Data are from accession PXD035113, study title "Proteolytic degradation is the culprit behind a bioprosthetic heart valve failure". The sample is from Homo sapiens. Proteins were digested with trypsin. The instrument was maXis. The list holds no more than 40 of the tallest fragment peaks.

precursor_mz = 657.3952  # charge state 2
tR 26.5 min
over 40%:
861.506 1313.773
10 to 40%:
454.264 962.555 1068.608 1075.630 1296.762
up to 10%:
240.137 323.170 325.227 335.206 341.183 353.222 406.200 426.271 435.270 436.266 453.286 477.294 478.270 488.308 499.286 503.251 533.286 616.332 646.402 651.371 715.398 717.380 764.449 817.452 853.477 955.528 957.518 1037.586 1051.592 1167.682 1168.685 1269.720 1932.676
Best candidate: not identified
Observed mass: 1312.776 Da